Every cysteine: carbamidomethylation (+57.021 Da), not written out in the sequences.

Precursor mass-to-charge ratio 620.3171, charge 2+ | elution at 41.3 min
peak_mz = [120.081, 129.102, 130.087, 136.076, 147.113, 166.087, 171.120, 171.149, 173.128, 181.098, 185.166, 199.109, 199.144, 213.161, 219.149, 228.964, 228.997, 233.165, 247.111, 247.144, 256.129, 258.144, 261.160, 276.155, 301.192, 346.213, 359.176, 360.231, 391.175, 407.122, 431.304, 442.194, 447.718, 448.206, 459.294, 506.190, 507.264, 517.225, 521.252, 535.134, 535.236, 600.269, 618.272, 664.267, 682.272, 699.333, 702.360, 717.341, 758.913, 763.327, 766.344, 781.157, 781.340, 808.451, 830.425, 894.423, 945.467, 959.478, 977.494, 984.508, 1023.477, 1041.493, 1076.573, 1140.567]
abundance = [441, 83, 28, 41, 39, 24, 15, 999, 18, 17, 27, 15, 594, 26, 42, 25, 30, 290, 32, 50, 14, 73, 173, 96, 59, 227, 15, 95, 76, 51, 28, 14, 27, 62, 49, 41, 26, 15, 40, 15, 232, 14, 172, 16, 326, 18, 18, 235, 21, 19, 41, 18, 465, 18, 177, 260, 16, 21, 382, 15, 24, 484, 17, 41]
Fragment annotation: 147.113 [y1 +K], 276.155 [y2 +E], 448.206 [y4 +GD], 535.236 [y5 +S], 682.272 [y6 +M(ox)], 781.340 [y7 +V], 894.423 [y8 +L], 447.718 [y8++], 1041.493 [y9 +F], 521.252 [y9++], 1140.567 [y10 +V], 199.144 [b2 +VV], 346.213 [b3 +F], 459.294 [b4 +L], 129.102 [y1-H2O], 130.087 [y1-NH3], 258.144 [y2-H2O], 517.225 [y5-H2O], 618.272 [y6-CH4SO], 664.267 [y6-H2O], 717.341 [y7-CH4SO], 763.327 [y7-H2O], 830.425 [y8-CH4SO], 977.494 [y9-CH4SO], 1023.477 [y9-H2O], 171.149 [a2], 431.304 [a4], 185.166 [int LV-CO], 213.161 [int LV], 219.149 [int VF-CO], 233.165 [int FL-CO], 247.111 [int VM(ox)], 247.144 [int VF], 261.160 [int FL], 360.231 [int VFL], 407.122 [int M(ox)SGD], 507.264 [int FLVM(ox)], 120.081 [imm F]
Proposed peptide: VVFLVM(ox)SGDEK
Estimated probability: 0.99
Modified residues: oxidation on M6
Theoretical neutral mass: 1238.6217 Da
Matched intensity: 91%
Bond coverage: 9 of 10
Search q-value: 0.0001
Order not shown by the fragments: G8-D9

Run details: Sample conditions: organism: Metallosphaera javensis; material: whole cells; treatment: none (host monoculture). Proteins were subjected to digestion with trypsin. Fragmentation was carried out by HCD, with Orbitrap Exploris 480 as the instrument.